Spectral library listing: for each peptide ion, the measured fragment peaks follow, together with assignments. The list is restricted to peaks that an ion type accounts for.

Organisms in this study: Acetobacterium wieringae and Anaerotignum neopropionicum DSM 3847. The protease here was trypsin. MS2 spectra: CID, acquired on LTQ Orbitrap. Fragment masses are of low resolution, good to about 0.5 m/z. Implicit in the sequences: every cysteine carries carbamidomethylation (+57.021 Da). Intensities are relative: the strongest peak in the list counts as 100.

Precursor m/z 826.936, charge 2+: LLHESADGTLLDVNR
364.30 11 b(3)
388.23 20 y(3)
493.42 29 b(4)
503.22 40 y(4)
616.43 29 y(5)
651.21 18 b(6)
713.94 100 y(13)^2
729.29 38 y(6)
818.21 38 precursor-18^2
887.79 53 y(8)
888.65 18 y(8) M+1
906.31 22 b(9)-18
1002.49 29 y(9)
1160.64 81 y(11)
1426.88 15 y(13)
Confidence: confident

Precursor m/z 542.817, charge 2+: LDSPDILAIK
229.07 4 b(2)
316.17 3 b(3)
419.93 23 y(8)-18^2
428.90 13 y(8)^2
528.25 4 b(5)
533.85 100 precursor-18^2
769.49 8 y(7)
856.53 40 y(8)
920.52 11 b(9)-18
Confidence: confident